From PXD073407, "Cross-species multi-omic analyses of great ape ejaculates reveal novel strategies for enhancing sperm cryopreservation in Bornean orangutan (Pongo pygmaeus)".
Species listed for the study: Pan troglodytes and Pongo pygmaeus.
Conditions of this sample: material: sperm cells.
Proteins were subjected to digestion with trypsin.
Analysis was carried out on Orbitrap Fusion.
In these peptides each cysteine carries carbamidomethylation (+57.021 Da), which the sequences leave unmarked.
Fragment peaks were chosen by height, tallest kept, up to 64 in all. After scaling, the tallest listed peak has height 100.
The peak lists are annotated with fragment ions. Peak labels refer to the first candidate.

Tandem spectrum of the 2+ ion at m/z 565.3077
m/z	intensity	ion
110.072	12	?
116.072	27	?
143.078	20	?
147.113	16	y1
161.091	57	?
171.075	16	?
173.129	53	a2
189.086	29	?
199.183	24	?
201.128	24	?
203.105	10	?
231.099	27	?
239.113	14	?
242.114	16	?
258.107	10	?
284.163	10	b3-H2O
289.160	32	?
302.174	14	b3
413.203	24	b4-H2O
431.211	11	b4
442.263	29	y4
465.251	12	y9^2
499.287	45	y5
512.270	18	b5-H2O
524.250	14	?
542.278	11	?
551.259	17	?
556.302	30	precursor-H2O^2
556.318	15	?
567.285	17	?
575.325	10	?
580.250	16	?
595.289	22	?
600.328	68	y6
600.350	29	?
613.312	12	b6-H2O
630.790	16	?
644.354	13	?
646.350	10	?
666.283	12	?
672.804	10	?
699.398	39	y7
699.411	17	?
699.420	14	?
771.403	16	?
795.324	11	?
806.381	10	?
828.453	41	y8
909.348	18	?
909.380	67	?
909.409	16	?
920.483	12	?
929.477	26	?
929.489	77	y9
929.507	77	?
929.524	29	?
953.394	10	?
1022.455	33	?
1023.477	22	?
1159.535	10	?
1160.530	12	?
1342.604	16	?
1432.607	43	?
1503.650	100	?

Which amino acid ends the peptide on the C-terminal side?
Residue: lysine (K).

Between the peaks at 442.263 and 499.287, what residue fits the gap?
Gap: 57.024 | Match: glycine (G) | Residue mass: 57.021

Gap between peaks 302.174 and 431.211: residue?
gap=129.037; residue=glutamate (E); residue mass=129.043

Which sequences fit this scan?
SLTEVTGPPTK
Chance of being right: 99%

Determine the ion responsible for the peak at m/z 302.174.
The ion b3 gives the peak at m/z 302.174; it corresponds to the first 3 residues (SLT), charge 1+.

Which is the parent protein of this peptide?
LRRC37B isoform 1 (CK820_G0028539, A0A2J8LIS4, Pan troglodytes), residues 511 to 521; number of other genes with the same peptide: 3.

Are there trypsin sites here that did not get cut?
Count: 0.